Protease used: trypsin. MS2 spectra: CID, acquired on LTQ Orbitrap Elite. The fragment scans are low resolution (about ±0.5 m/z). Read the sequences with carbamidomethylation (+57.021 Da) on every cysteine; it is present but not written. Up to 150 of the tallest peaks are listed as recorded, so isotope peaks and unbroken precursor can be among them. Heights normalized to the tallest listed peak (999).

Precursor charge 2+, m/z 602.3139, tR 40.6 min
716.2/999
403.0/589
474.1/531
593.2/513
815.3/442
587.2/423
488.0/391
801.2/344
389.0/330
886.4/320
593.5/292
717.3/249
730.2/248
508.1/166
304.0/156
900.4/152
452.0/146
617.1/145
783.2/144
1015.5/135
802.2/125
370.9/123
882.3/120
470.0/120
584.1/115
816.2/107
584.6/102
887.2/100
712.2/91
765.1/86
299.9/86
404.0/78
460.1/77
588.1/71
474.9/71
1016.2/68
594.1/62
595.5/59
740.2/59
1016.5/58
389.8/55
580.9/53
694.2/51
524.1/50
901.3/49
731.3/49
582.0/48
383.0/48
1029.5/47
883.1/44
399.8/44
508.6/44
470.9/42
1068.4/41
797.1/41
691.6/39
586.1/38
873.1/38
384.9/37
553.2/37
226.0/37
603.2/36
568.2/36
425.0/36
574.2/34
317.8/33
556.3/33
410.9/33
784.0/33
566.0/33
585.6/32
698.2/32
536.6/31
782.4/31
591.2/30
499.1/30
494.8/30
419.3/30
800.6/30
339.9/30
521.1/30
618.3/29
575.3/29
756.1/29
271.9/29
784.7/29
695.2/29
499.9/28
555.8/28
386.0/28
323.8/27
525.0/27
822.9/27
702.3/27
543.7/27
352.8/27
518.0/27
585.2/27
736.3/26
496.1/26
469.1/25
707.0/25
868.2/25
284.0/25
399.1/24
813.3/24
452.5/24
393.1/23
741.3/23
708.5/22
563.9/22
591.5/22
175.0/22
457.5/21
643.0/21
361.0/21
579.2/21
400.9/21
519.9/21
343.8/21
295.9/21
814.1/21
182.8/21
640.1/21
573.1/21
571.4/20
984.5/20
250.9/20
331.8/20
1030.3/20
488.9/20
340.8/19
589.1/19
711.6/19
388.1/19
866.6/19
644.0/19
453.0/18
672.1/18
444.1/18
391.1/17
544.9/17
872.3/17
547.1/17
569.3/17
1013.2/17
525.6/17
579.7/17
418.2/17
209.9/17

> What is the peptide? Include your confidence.
  STEAVELAVER (prob. 0.99)

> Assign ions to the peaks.
  175.0 y1
  299.9 b3-H2O
  304.0 y2
  361.0 a4
  370.9 b4-H2O
  389.0 b4
  403.0 y3
  404.0 y3 isotope
  470.0 b5-H2O
  470.9 b5-H2O isotope
  474.1 y4
  474.9 y4 isotope
  488.0 b5
  488.9 b5 isotope
  508.1 y9^2
  587.2 y5
  588.1 y5 isotope
  593.2 parent-H2O^2
  617.1 b6
  618.3 b6 isotope
  698.2 y6-H2O
  712.2 b7-H2O
  716.2 y6
  717.3 y6 isotope
  730.2 b7
  731.3 b7 isotope
  783.2 b8-H2O
  801.2 b8
  802.2 b8 isotope
  815.3 y7
  816.2 y7 isotope
  882.3 b9-H2O
  886.4 y8
  887.2 y8 isotope
  900.4 b9
  901.3 b9 isotope
  1015.5 y9

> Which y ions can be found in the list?
y1, y2, y3, y4, y5, y6, y7, y8 and y9.

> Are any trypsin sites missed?
Missed sites: 0.